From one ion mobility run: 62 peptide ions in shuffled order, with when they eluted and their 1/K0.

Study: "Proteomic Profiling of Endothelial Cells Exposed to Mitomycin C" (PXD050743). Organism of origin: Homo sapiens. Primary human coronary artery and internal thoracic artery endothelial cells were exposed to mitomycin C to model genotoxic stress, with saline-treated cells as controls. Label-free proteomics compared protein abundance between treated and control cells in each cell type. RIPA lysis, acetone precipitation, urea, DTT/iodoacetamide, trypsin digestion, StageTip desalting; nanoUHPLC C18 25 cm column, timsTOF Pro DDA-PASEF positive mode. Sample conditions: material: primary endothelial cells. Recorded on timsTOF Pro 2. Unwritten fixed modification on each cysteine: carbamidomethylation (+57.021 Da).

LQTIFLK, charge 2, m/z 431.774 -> 1/K0 0.785, RT 33.8 min
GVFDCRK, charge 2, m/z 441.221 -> 1/K0 0.783, RT 9.2 min
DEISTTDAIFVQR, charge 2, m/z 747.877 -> 1/K0 0.985, RT 35.6 min
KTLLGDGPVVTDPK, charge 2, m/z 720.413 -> 1/K0 1.020, RT 24.2 min
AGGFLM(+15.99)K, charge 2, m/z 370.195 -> 1/K0 0.699, RT 13.6 min
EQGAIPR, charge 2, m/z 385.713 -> 1/K0 0.730, RT 8.1 min
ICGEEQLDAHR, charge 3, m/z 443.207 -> 1/K0 0.723, RT 10.3 min
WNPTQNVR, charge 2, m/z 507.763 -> 1/K0 0.836, RT 14.9 min
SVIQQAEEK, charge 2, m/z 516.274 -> 1/K0 0.844, RT 10.4 min
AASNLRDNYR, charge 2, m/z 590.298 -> 1/K0 0.891, RT 7.3 min
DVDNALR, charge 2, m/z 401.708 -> 1/K0 0.754, RT 10.7 min
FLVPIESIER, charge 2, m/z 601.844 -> 1/K0 0.894, RT 48.2 min
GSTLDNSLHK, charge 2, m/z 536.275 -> 1/K0 0.852, RT 8.8 min
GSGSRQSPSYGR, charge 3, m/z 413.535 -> 1/K0 0.732, RT 5.7 min
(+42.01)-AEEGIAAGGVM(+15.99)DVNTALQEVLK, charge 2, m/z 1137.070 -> 1/K0 1.427, RT 61.3 min
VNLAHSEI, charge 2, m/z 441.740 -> 1/K0 0.790, RT 18.4 min
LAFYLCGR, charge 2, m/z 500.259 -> 1/K0 0.819, RT 34.6 min
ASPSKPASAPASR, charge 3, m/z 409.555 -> 1/K0 0.711, RT 5.9 min
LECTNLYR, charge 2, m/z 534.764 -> 1/K0 0.853, RT 15.3 min
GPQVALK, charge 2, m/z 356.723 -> 1/K0 0.722, RT 11.6 min
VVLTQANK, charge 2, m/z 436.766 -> 1/K0 0.774, RT 9.5 min
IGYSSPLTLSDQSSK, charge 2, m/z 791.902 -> 1/K0 1.027, RT 30.5 min
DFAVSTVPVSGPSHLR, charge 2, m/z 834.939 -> 1/K0 1.085, RT 32.1 min
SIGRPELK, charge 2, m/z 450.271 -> 1/K0 0.806, RT 10.6 min
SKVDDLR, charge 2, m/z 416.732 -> 1/K0 0.771, RT 6.9 min
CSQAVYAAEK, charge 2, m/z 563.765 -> 1/K0 0.865, RT 9.1 min
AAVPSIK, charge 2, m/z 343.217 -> 1/K0 0.702, RT 13.5 min
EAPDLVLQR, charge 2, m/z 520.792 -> 1/K0 0.839, RT 23.7 min
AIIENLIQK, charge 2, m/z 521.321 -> 1/K0 0.846, RT 33.8 min
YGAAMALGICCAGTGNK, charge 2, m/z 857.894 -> 1/K0 1.039, RT 31.3 min
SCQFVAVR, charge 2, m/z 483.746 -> 1/K0 0.819, RT 17.0 min
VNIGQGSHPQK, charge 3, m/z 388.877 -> 1/K0 0.678, RT 6.9 min
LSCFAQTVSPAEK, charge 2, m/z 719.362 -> 1/K0 0.968, RT 23.1 min
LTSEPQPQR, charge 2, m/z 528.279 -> 1/K0 0.818, RT 7.5 min
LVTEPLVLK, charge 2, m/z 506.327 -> 1/K0 0.817, RT 34.7 min
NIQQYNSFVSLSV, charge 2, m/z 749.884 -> 1/K0 0.989, RT 52.2 min
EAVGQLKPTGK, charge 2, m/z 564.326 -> 1/K0 0.884, RT 9.4 min
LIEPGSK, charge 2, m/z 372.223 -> 1/K0 0.720, RT 9.6 min
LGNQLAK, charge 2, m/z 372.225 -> 1/K0 0.737, RT 8.4 min
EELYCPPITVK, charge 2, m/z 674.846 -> 1/K0 0.958, RT 33.2 min
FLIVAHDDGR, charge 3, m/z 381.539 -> 1/K0 0.769, RT 20.7 min
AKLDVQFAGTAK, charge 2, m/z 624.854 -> 1/K0 0.914, RT 20.1 min
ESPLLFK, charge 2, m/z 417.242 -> 1/K0 0.763, RT 29.3 min
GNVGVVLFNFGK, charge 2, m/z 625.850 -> 1/K0 0.915, RT 51.9 min
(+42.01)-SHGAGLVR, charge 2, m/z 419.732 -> 1/K0 0.758, RT 10.2 min
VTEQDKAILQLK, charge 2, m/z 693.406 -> 1/K0 1.034, RT 22.8 min
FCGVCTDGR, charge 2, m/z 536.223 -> 1/K0 0.852, RT 11.5 min
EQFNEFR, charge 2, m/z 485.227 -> 1/K0 0.817, RT 17.0 min
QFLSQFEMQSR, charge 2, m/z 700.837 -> 1/K0 0.940, RT 36.4 min
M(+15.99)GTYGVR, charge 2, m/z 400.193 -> 1/K0 0.715, RT 7.7 min
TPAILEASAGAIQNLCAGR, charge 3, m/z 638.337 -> 1/K0 0.907, RT 51.0 min
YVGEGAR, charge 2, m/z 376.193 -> 1/K0 0.738, RT 6.3 min
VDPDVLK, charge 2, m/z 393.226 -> 1/K0 0.726, RT 17.1 min
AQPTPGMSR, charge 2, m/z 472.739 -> 1/K0 0.790, RT 7.9 min
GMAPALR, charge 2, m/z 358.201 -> 1/K0 0.727, RT 14.1 min
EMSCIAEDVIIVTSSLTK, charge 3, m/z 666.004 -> 1/K0 0.924, RT 62.6 min
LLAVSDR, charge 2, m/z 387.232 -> 1/K0 0.760, RT 14.6 min
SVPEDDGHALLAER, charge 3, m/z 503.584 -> 1/K0 0.800, RT 19.4 min
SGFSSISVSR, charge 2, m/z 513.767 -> 1/K0 0.823, RT 20.3 min
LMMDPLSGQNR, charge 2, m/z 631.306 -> 1/K0 0.903, RT 31.0 min
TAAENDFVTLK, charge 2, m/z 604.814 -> 1/K0 0.912, RT 25.7 min
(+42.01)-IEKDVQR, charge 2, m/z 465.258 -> 1/K0 0.782, RT 12.7 min